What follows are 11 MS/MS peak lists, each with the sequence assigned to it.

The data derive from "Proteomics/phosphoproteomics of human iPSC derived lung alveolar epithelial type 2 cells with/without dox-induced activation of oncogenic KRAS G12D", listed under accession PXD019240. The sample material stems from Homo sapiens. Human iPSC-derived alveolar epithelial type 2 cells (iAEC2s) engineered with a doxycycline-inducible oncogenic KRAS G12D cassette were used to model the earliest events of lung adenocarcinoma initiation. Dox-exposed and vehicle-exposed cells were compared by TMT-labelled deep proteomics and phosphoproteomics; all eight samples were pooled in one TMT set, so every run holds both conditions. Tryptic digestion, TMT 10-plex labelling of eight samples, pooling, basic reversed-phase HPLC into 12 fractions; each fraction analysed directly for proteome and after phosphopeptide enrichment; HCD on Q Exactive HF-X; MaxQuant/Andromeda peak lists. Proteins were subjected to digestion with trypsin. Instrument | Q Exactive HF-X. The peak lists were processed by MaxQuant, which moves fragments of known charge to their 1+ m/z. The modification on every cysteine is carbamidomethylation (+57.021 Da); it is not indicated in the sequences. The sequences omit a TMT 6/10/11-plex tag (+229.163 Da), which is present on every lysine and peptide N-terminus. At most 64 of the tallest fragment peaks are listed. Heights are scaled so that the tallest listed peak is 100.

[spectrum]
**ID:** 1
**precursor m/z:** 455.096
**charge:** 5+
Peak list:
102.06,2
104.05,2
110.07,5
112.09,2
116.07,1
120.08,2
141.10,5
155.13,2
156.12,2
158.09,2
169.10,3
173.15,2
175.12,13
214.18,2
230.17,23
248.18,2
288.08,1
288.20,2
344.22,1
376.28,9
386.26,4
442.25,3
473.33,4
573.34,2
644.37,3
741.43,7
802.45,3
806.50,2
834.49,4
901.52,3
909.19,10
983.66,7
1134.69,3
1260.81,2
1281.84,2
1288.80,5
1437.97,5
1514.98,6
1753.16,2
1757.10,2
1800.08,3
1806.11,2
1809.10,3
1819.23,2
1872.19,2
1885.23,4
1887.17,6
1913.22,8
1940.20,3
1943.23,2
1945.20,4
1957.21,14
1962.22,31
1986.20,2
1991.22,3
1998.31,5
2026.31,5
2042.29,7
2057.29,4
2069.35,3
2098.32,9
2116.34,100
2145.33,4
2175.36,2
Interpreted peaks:
  175.12 y1 +R
  983.66 y7
  1437.97 y9 +PK
  834.49 b3 +SCK
  1288.80 b5 +PK
  1913.22 b9
  2026.31 b10 +L
  158.09 y1-17
  806.50 a3
  1260.81 a5
  1885.23 a9
  1998.31 a10
  112.09 R-17 immonium
  230.17 cleaved tag
Ranked matches: {"SCKPKPIGKLAR": 0.90}
Modified residues: only the fixed ones | Monoisotopic mass: 2270.4432 Da | Order not shown by the fragments: S1-K3, P4-K5, P6-K9

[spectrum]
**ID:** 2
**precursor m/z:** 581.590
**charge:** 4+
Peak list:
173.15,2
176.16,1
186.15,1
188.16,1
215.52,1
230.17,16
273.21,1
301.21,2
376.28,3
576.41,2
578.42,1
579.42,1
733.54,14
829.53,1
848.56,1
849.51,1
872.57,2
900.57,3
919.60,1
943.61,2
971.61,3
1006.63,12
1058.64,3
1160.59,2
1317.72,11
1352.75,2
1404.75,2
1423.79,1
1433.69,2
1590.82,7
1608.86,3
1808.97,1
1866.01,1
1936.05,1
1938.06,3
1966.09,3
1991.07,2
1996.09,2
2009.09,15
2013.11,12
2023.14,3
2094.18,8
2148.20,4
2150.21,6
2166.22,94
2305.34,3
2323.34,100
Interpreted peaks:
  376.28 y1 +K
  733.54 y2 +K
  848.56 y3 +D
  919.60 y4 +A
  1006.63 y5 +S
  1352.75 y9
  1423.79 y10 +A
  1608.86 y13 +GGA
  2023.14 y15 +GK
  301.21 b1 +A
  829.53 b5
  900.57 b6 +A
  971.61 b7 +A
  1058.64 b8 +S
  1317.72 b11 +GSD
  1404.75 b12 +S
  1590.82 b14 +AD
  273.21 a1
  872.57 a6
  943.61 a7
  2323.34 precursor
  230.17 cleaved tag
Ranked matches: {"AGKGGAASGSDSADKK": 0.99}
Modified residues: only the fixed ones | Monoisotopic mass: 2322.3315 Da | Order not shown by the fragments: G2-K3, G9-D11

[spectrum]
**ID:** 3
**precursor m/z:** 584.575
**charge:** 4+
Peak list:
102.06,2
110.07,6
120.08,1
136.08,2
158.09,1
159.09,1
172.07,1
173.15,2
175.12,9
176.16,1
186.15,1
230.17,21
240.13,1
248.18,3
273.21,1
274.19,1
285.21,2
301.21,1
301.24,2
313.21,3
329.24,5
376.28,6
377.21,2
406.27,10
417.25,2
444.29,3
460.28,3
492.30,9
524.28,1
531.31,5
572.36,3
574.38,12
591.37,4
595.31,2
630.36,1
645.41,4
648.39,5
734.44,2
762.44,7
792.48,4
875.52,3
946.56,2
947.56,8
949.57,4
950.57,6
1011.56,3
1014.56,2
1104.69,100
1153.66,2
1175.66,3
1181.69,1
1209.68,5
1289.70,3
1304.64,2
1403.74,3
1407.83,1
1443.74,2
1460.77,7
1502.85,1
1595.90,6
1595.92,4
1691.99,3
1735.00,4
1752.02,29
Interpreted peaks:
  175.12 y1 +R
  417.25 y3 +LE
  1175.66 y8
  1289.70 y9 +N
  1403.74 y10 +N
  1460.77 y11 +G
  329.24 b1 +V
  492.30 b2 +Y
  591.37 b3 +V
  648.39 b4 +G
  762.44 b5 +N
  875.52 b6 +L
  158.09 y1-17
  1443.74 y11-17
  301.24 a1
  734.44 a5
  102.06 E immonium
  136.08 Y immonium
  230.17 cleaved tag
Ranked matches: {"VYVGNLGNNGNKTELER": 0.99}
Modified residues: only the fixed ones | Monoisotopic mass: 2334.2698 Da | Order not shown by the fragments: G10-E14, L15-E16

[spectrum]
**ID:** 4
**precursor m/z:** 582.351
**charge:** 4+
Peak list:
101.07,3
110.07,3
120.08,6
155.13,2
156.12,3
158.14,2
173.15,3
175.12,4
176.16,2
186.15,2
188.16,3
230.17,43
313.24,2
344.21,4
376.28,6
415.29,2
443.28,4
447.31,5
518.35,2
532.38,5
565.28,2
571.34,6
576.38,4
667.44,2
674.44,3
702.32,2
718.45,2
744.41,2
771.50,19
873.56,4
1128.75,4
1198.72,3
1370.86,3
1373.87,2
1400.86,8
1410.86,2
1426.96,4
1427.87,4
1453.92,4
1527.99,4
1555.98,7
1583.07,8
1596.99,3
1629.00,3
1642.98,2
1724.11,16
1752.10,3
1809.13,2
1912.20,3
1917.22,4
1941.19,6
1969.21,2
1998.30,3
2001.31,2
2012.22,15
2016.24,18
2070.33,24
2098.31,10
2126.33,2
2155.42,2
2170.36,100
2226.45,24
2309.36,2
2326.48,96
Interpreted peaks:
  175.12 y1 +R
  532.38 y2 +K
  1427.87 y9
  344.21 b1 +N
  443.28 b2 +V
  571.34 b3 +Q
  1410.86 y9-17
  415.29 a2
  101.07 Q immonium
  230.17 cleaved tag
Ranked matches: {"NVQQTVSAKGPPEKR": 0.90}
Modified residues: only the fixed ones | Monoisotopic mass: 2325.3737 Da | Order not shown by the fragments: Q4-V6, S7-E13

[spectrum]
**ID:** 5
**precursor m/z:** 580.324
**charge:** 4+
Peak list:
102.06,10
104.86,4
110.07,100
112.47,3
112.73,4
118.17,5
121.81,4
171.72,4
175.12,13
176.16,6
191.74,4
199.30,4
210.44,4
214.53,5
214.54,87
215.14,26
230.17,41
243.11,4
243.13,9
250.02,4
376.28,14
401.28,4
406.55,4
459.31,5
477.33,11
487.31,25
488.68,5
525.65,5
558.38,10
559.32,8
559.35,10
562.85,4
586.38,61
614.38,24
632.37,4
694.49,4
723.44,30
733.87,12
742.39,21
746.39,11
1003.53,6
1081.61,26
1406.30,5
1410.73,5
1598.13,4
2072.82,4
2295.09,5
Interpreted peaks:
  175.12 y1 +R
  1081.61 y7
  487.31 b3 +GIS
  586.38 b4 +V
  723.44 b5 +H
  459.31 a3
  558.38 a4
  102.06 E immonium
  110.07 H immonium
  230.17 cleaved tag
Ranked matches: {"GISVHISNAEPKHNSNR": 0.90}
Modified residues: only the fixed ones | Monoisotopic mass: 2317.2657 Da | Order not shown by the fragments: G1-S3, I6-E10, P11-N16

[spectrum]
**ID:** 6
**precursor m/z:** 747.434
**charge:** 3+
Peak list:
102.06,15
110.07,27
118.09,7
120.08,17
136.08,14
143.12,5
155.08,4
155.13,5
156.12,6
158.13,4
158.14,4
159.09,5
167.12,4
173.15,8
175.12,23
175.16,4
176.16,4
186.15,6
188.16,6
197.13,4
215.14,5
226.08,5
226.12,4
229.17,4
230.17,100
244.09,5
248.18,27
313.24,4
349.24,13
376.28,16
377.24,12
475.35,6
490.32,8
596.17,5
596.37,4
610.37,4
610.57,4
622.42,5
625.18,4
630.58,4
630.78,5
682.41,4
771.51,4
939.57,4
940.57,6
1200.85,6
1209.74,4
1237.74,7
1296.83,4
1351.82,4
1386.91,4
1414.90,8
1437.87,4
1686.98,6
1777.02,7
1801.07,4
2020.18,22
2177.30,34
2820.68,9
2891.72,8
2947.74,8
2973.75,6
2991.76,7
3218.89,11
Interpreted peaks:
  175.12 y1 +R
  939.57 y8
  1296.83 y9 +K
  377.24 b1 +F
  490.32 b2 +L
  1686.98 y13-64
  1237.74 b7-64
  349.24 a1
  102.06 E immonium
  120.08 F immonium
  136.08 Y immonium
  230.17 cleaved tag
Ranked matches: {"FLM(ox)YGSKPQIAEIIR": 0.90}
Modified residues: oxidation on M3 | Monoisotopic mass: 2239.2804 Da | Order not shown by the fragments: M3-S6, P8-I14

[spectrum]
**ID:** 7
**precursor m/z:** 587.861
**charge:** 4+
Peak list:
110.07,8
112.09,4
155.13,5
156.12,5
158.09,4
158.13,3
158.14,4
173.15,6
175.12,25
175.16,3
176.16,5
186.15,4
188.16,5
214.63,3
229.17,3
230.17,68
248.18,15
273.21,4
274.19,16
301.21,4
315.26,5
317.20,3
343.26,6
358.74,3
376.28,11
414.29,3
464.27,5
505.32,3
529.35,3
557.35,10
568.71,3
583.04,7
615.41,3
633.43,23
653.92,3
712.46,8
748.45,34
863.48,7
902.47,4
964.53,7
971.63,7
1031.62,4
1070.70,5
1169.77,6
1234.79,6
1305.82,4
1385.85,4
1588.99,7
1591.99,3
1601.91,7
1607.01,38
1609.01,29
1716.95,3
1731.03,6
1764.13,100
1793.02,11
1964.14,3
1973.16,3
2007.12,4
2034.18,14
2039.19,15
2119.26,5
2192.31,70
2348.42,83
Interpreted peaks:
  376.28 y1 +K
  505.32 y2 +E
  1031.62 b5
  1731.03 b10
  1973.16 b12 +LE
  2348.42 precursor
  230.17 cleaved tag
Ranked matches: {"VEKSEAKAAELEK": 0.90}
Modified residues: only the fixed ones | Monoisotopic mass: 2347.4134 Da | Order not shown by the fragments: V1-E5, A6-E10

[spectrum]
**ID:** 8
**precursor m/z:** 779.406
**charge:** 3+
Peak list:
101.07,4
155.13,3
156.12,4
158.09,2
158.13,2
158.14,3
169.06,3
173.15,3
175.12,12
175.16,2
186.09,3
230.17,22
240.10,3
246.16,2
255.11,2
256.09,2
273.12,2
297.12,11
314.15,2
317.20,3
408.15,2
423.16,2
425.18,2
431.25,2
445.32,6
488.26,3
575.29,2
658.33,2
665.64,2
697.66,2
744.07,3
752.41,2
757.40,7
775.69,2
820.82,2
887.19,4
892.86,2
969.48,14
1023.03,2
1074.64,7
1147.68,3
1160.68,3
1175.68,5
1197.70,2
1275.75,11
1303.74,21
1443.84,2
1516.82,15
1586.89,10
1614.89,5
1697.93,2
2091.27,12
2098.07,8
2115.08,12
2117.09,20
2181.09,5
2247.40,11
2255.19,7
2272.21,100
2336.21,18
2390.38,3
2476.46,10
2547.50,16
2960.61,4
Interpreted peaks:
  175.12 y1 +R
  246.16 y2 +A
  488.26 y4 +QN
  575.29 y5 +S
  317.20 b1 +S
  431.25 b2 +N
  1074.64 b6
  1175.68 b7 +T
  1303.74 b8 +Q
  1614.89 b11 +PDV
  158.09 y1-17
  658.33 y6-64
  757.40 y7-64
  969.48 y9-64
  1697.93 b12-64
  1147.68 a7
  1275.75 a8
  1586.89 a11
  2336.21 precursor
  101.07 Q immonium
  230.17 cleaved tag
Ranked matches: {"SNTGQKTQPDVM(ox)SQNAR": 0.90}
Modified residues: oxidation on M12 | Monoisotopic mass: 2335.1956 Da | Order not shown by the fragments: T3-K6, P9-V11, Q14-N15

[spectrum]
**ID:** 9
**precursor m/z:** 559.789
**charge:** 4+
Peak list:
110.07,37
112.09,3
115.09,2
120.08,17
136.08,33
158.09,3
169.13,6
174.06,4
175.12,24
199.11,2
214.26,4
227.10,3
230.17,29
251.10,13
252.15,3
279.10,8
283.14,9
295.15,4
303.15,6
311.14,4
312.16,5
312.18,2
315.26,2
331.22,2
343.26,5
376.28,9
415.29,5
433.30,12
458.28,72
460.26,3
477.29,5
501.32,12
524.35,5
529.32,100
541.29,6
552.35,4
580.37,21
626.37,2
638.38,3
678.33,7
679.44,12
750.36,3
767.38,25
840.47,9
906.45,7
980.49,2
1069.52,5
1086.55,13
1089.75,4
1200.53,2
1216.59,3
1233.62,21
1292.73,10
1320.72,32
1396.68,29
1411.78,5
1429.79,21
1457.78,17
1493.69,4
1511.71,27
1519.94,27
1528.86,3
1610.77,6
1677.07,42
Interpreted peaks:
  175.12 y1 +R
  312.18 y2 +H
  541.29 y4 +TQ
  767.38 y6 +PE
  1086.55 y8 +YR
  1233.62 y9 +F
  1396.68 y10 +Y
  1511.71 y11 +D
  1610.77 y12 +V
  343.26 b1 +L
  458.28 b2 +D
  529.32 b3 +A
  626.37 b4 +P
  840.47 b6 +VD
  158.09 y1-17
  295.15 y2-17
  750.36 y6-17
  906.45 y7-17
  1069.52 y8-17
  1216.59 y9-17
  1493.69 y11-18
  315.26 a1
  501.32 a3
  199.11 int(PE-28)
  227.10 int(PE)
  251.10 int(DY-28)
  279.10 int(DY)
  283.14 int(YF-28)
  311.14 int(YF)
  312.16 int(PVD)
  110.07 H immonium
  112.09 R-17 immonium
  120.08 F immonium
  136.08 Y immonium
  230.17 cleaved tag
Ranked matches: {"LDAPVDYFYRPETQHR": 0.99}
Modified residues: only the fixed ones | Monoisotopic mass: 2235.1276 Da | Order not shown by the fragments: Y9-R10, P11-E12, T13-Q14

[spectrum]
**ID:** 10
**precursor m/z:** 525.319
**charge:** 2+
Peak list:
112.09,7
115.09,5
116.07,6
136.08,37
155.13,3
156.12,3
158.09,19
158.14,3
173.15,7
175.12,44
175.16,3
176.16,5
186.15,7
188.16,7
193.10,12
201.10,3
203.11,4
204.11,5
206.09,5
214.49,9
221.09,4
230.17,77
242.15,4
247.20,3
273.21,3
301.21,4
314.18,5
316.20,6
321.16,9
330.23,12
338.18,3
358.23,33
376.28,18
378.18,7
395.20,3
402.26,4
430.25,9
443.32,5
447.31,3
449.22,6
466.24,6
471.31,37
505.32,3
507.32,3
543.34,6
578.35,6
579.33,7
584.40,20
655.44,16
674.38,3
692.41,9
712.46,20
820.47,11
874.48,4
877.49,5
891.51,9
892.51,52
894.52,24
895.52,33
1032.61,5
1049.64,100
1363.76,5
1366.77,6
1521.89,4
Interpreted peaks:
  175.12 y1 +R
  338.18 y2 +Y
  395.20 y3 +G
  466.24 y4 +A
  579.33 y5 +I
  692.41 y6 +L
  358.23 b1 +Q
  471.31 b2 +L
  584.40 b3 +I
  655.44 b4 +A
  712.46 b5 +G
  158.09 y1-17
  321.16 y2-17
  378.18 y3-17
  449.22 y4-17
  330.23 a1
  443.32 a2
  1049.64 precursor
  242.15 int(IAG)
  112.09 R-17 immonium
  136.08 Y immonium
  230.17 cleaved tag
Ranked matches: {"QLIAGYR": 0.99}
Modified residues: only the fixed ones | Monoisotopic mass: 1048.6232 Da | Order not shown by the fragments: none

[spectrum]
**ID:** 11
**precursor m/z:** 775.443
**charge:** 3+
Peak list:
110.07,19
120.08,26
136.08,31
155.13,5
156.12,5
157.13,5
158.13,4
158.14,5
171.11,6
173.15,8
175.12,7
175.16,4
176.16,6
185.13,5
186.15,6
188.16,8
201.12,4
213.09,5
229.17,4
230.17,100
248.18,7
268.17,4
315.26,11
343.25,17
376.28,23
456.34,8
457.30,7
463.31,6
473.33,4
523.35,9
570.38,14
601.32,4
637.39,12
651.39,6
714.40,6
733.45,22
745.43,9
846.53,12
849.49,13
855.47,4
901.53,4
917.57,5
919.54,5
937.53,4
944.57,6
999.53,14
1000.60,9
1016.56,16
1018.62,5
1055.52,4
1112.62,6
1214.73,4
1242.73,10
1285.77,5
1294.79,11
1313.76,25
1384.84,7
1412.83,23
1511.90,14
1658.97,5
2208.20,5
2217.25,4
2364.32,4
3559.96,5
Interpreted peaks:
  376.28 y1 +K
  463.31 y2 +S
  651.39 y4 +ST
  849.49 y6 +PT
  457.30 b2 +NL
  570.38 b3 +I
  733.45 b4 +Y
  846.53 b5 +L
  917.57 b6 +A
  1018.62 b7 +T
  1000.60 b7-18
  136.08 Y immonium
  230.17 cleaved tag
Ranked matches: {"NLIYLATIADASPTSTSK": 0.98}
Modified residues: only the fixed ones | Monoisotopic mass: 2323.3041 Da | Order not shown by the fragments: N1-L2, I8-S12, P13-T14, S15-T16